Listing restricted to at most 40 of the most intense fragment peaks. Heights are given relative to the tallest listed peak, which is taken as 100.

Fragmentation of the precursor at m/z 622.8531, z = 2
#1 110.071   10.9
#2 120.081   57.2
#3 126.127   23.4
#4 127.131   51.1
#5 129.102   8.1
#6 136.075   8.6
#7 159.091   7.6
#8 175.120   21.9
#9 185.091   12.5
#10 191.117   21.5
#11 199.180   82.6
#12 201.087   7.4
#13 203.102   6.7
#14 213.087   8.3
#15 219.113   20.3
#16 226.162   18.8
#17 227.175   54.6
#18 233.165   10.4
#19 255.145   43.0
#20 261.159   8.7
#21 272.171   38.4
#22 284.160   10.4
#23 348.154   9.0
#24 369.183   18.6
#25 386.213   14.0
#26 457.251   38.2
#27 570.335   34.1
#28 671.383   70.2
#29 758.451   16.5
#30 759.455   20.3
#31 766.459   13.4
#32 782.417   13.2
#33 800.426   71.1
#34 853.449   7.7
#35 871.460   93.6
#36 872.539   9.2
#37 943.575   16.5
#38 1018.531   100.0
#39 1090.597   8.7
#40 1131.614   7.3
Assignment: LLFAETLANPR [99%]
Modified residues: none
Elemental formula: C57H93N15O16
Calculated mass: 1243.6925 Da
Share of listed intensity explained: 77%
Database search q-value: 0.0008
Source protein: Bifunctional o-acetylhomoserine/o-acetylserine sulfhydrylase (KCV87_24695, A0AA45L3L4)
Species: Actinosynnema pretiosum
Residues whose order the peaks leave open: none
Matched peaks: 120.081 -> immonium F, 175.120 -> y1+, 191.117 -> internal FA-CO, 199.180 -> a2+, 201.087 -> internal AE, 219.113 -> internal FA, 227.175 -> b2+, 233.165 -> internal LF-CO, 255.145 -> y2-NH3+, 261.159 -> internal LF, 272.171 -> y2+, 348.154 -> internal FAE, 369.183 -> y3-NH3+, 386.213 -> y3+, 457.251 -> y4+, 570.335 -> y5+, 671.383 -> y6+, 782.417 -> y7-H2O+, 800.426 -> y7+, 853.449 -> y8-H2O+, 871.460 -> y8+, 1018.531 -> y9+, 1131.614 -> y10+

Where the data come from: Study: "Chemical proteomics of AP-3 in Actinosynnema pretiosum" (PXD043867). Organism of origin: Actinosynnema pretiosum. Recorded for this sample: strain: ATCC 31280; material: mycelium cell lysate; genotype: wild type; extract: photoaffinity probe pull-down, streptavidin enrichment; tmt mix: dead-YNE control probe (126) and QG-YNE AP-3 probe (127). The sample was digested using trypsin. For these measurements the instrument was Orbitrap Fusion Lumos and fragmentation was done by HCD.